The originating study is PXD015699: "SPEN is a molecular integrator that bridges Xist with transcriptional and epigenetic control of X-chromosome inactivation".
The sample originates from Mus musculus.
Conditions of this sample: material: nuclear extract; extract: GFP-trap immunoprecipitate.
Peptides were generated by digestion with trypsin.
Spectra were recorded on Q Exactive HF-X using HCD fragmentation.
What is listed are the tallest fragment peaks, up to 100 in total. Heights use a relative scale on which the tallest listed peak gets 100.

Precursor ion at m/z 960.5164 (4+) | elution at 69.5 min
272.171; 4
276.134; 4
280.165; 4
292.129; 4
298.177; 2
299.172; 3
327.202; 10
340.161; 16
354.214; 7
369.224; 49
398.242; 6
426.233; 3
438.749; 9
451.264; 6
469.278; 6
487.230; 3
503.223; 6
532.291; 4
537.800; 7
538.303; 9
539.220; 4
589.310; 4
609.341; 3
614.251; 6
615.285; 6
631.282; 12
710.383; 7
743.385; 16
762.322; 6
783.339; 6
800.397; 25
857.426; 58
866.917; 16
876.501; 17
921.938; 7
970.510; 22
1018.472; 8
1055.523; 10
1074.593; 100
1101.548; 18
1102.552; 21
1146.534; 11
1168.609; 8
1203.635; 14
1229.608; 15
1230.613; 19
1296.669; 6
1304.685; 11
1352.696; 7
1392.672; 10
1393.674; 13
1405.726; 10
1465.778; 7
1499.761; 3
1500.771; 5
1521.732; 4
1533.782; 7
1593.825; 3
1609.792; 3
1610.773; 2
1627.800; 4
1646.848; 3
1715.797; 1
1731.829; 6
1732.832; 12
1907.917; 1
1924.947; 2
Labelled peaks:
451.26,y3 +YIR
876.50,y7
438.75,y7^2
1074.59,y9 +PT
537.80,y9^2
1203.64,y10 +E
1304.69,y11 +T
1405.73,y12 +T
1533.78,y13 +Q
1646.85,y14 +I
1499.76,y26^2
327.20,b3 +VVQ
398.24,b4 +A
469.28,b5 +A
538.30,b6-H2O
609.34,b7-H2O
710.38,b8-H2O
280.17,internal-PTV-H2O
298.18,internal-PTV
299.17,internal-VQA
354.21,internal-PQK
426.23,internal-TVPQ
Best candidate: VVQAASATLPTVPQKPSQNFQIQTTEPTPTQVYIR
Estimated confidence: fairly high, 90%
Molecular formula: C171H276N46O54; Calculated monoisotopic mass: 3838.0265 Da; Precursor error: +2.6 ppm; Intensity explained: 35%; Protein match: Transcription factor Sp2 (Sp2, Q9D2H6); Residues: 322-356; Species: Mus musculus; Residues the ladder does not order: V1-Q3, S6-L9, P10-Q21, P27-T28, P29-V32, Y33-R35
Likely co-fragmented peptide: MIQNQNAAFQPNQYQMLGGPGGYPPR/3 at m/z 959.79, with y2 272.17, y3 369.22, b4 487.23, y5 589.31, y7 743.39, y9 857.43, y10 970.51, b9 1018.47, y11 1101.55, b10 1146.53, y12 1229.61, y13 1392.67, y16 1731.83